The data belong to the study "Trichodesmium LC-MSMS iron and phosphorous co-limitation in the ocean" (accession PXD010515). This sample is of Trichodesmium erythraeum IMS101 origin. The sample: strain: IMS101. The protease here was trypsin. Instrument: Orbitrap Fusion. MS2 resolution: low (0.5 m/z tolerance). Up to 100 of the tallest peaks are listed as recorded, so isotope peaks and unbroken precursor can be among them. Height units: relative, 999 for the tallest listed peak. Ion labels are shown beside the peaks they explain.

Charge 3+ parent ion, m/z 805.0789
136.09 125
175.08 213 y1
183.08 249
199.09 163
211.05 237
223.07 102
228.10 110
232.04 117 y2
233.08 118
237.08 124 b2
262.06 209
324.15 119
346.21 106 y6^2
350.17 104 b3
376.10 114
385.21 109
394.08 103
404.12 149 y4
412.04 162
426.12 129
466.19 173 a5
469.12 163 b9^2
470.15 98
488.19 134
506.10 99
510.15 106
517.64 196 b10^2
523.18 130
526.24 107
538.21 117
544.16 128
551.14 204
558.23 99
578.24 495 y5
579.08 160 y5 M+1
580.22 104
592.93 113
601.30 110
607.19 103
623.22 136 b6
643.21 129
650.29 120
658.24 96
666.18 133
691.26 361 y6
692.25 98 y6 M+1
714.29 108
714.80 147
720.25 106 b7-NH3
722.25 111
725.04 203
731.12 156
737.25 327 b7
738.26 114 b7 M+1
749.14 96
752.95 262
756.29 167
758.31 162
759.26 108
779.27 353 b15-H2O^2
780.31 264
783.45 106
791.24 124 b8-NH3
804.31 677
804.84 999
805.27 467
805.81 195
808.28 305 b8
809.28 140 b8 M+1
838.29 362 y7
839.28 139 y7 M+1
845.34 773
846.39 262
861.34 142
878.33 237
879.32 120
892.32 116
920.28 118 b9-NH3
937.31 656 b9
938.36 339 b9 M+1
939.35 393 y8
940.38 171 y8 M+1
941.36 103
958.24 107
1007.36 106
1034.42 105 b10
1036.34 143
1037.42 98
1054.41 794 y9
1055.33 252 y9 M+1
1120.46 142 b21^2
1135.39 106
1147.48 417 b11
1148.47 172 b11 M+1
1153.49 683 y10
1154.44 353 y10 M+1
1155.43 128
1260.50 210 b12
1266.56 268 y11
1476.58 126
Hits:
1. VHLSGENAEPLIVDTFLC[Propionamide]ATGR, probability 0.75
2. anything else, probability 0.25
Neutral mass: 2412.215 Da